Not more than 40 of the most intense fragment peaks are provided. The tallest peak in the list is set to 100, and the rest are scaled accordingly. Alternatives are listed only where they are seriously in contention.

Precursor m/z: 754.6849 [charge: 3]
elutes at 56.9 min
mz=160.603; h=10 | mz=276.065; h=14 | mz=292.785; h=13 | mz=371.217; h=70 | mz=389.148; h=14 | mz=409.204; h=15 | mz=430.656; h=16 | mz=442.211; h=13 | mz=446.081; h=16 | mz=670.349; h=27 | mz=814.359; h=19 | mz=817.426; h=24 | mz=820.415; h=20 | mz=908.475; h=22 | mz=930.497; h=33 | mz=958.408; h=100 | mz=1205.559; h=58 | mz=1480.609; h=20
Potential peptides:
1) AAERIEFLC(cam)DVGSFEEFDK (probable, 90%)
Mods: carbamidomethylation on C9 | Theoretical neutral mass: 2261.0310 Da | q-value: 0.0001 | Source protein: Acetyl-coenzyme A carboxylase carboxyl transferase subunit beta (accD, O25604) | Location: 61-79 | Neutral mass: 2261.033 Da
Identified fragments:
| m/z | ion |
|---|---|
| 958.408 | y8 |
| 1205.559 | b10 |
| 930.497 | b8 |
| 670.349 | b6 |
| 817.426 | b7 |
| 814.359 | y6 |
| 409.204 | y3 |
| 276.065 | int C(cam)D |
| 389.148 | int LC(cam)D |

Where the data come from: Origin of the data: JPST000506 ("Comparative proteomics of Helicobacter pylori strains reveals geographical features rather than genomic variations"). Recorded for this sample: organism: Helicobacter pylori. Digestion enzyme: trypsin.